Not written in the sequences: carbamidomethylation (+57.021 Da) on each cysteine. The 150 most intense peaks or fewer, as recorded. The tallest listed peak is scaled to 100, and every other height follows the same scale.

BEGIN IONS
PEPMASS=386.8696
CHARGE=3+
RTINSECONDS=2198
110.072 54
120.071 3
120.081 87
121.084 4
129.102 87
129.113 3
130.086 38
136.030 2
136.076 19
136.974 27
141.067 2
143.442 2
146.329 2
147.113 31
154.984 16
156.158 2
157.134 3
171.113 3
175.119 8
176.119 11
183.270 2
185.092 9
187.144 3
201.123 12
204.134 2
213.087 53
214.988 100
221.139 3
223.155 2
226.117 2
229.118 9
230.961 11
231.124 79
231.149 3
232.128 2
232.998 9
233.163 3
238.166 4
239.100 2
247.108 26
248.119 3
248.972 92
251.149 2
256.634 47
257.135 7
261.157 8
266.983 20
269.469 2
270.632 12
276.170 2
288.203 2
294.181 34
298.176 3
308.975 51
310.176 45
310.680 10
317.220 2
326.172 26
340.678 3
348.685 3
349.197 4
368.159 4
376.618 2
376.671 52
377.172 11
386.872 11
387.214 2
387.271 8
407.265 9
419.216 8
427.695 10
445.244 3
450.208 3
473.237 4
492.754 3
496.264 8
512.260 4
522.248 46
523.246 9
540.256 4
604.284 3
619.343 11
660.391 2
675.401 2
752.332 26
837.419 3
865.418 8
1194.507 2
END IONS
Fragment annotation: 129.102 y1-H2O+, 120.081 Imm-F, 110.072 Imm-H, 376.671 b6++, 522.248 b4-H2O+, 310.176 y5++, 130.086 y1-NH3+, 294.181 y2+, 147.113 y1+, 247.108 a2+, 326.172 internal PDI, 752.332 b6+, 136.076 Imm-Y, 270.632 b4++, 377.172 b6++ isotope, 619.343 y5+, 386.872 precursor+++, 310.680 y5++ isotope, 407.265 y3+, 865.418 b7+, 540.256 b4+, 512.260 a4+, 473.237 internal PDIF, 121.084 Imm-F isotope, 368.159 b6-NH3++, 837.419 a7+, 204.134 y3++, 276.170 y2-H2O+
Possible identities:
1. (-17.03)-QYKHPDIFK: very strong
Chemical formula: C56H79N13O14 | Precursor mass error: +0.0 ppm | Intensity explained: 49% | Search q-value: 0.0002 | From protein: Flavin-containing monooxygenase 1 (FMO1, Q01740) | Residues: 175-183 | Protein's organism: Homo sapiens

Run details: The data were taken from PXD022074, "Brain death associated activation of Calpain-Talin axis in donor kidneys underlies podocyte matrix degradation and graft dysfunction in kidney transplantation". Organism(s): Homo sapiens. Recorded for this sample: run type: fraction series; material: kidney cortex biopsy, pooled; fraction: gel slice 13. Proteolytic enzyme: trypsin. Instrument for these spectra: Q Exactive HF.